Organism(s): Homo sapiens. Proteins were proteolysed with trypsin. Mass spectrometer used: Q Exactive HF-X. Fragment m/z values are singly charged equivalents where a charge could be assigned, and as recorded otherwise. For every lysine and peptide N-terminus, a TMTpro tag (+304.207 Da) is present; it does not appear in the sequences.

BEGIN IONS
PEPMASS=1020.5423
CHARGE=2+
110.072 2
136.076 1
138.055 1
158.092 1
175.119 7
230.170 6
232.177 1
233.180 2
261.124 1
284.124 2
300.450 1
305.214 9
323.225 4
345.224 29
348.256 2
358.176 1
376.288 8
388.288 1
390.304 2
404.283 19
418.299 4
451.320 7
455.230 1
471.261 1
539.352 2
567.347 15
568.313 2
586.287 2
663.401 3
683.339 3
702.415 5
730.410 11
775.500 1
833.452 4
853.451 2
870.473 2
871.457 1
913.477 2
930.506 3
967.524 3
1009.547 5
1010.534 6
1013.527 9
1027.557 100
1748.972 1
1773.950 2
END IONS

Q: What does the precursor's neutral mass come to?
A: Neutral mass: 2039.070 Da; formula: (m/z − 1.00728) × 2.

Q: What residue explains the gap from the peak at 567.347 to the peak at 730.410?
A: A gap of 163.063 fits tyrosine (Y), residue mass 163.063.

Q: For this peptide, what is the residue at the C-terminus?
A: R, arginine.

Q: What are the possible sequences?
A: {"VYYPADPPPYIDGIR": "almost certain"}

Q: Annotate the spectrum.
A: [(136.076, "immonium Y"), (158.092, "y1-NH3"), (175.119, "y1"), (261.124, "int YP"), (284.124, "int PAD"), (305.214, "cleaved tag"), (345.224, "y3"), (358.176, "int PPY"), (376.288, "a1"), (404.283, "b1"), (455.230, "int PPPY"), (471.261, "int PPYI"), (539.352, "a2"), (567.347, "b2"), (568.313, "int PPPYI"), (586.287, "int PPYID"), (683.339, "int PPPYID"), (702.415, "a3"), (730.410, "b3"), (833.452, "y7"), (913.477, "y8-NH3"), (930.506, "y8"), (1009.547, "y9-H2O"), (1010.534, "y9-NH3"), (1013.527, "b6"), (1027.557, "y9")]

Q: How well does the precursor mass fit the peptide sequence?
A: Theoretical m/z 1020.5417; mass error +0.6 ppm.

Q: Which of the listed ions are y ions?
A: y1, y3, y7, y8 and y9.

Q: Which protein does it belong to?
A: Calpain-7 (CAPN7, Q9Y6W3), residues 618 to 632.